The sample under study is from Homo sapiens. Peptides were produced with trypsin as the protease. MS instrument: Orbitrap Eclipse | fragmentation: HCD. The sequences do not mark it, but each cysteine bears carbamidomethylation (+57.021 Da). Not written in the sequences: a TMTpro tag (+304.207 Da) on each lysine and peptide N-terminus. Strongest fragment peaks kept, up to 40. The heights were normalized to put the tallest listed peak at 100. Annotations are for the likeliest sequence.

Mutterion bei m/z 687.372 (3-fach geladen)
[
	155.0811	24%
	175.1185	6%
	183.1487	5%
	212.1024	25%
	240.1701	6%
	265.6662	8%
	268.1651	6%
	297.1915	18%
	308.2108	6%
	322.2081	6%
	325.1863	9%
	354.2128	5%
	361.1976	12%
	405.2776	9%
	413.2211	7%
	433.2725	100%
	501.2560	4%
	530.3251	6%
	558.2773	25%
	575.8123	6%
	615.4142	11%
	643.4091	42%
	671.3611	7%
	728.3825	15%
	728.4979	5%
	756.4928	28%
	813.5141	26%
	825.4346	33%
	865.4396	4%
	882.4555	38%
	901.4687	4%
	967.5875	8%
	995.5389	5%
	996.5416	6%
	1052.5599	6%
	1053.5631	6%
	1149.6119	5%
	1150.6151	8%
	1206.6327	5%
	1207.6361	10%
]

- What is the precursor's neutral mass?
  It comes to 2059.094 Da, via (m/z − 1.00728) × 3.

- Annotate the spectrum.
  y1 +R: 175.1185
y2 +W: 361.1976
b1 +Q: 433.2725
b2 +P: 530.3251
b3 +L: 643.4091
b4 +L: 756.4928
b5 +G: 813.5141
b7 +PG: 967.5875
y4-H3PO4: 501.2560
y5-H3PO4: 558.2773
y6-H3PO4: 671.3611
y7-H3PO4: 728.3825
y8-H3PO4: 825.4346
y8-H3PO4++: 413.2211
y9-H3PO4: 882.4555
y10-H3PO4: 995.5389
y11-H3PO4: 1052.5599
y12-H3PO4: 1149.6119
y13-H3PO4: 1206.6327
a1: 405.2776
a3: 615.4142
a4: 728.4979
int. GP: 155.0811
int. GPG: 212.1024
int. LGP: 268.1651
int. LGPG: 325.1863
y11-H3PO4 13C: 1053.5631

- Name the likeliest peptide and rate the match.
  QPLLGPGLGPGLGAS(ph)WR (confidence 0.99)

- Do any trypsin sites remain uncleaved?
  No missed sites.

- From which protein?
  Solute carrier family 49 member 4 (SLC49A4, Q96SL1), residues 12 to 28.